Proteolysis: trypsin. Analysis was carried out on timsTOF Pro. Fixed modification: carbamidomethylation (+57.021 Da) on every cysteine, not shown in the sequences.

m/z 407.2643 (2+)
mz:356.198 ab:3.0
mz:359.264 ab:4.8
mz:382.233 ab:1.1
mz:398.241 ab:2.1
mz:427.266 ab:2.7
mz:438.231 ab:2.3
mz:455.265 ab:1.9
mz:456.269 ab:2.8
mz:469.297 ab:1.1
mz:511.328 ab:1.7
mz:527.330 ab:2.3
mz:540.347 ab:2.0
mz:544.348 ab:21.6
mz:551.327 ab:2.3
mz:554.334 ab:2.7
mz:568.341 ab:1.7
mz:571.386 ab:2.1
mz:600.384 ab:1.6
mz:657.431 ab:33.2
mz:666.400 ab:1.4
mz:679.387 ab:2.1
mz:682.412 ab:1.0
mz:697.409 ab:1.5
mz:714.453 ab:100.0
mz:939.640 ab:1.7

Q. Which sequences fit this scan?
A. VGLGQVIK - 99%

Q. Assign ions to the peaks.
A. 359.264 y3 | 398.241 int. LGQV | 427.266 a5 | 438.231 b5-NH3 | 455.265 b5 | 544.348 y5 | 554.334 b6 | 657.431 y6 | 714.453 y7

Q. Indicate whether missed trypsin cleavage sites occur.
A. No, none.

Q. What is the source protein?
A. peptidylprolyl isomerase (L916_09862, W2IWP3), residues 54 to 61 (other genes whose proteins hold it: 3).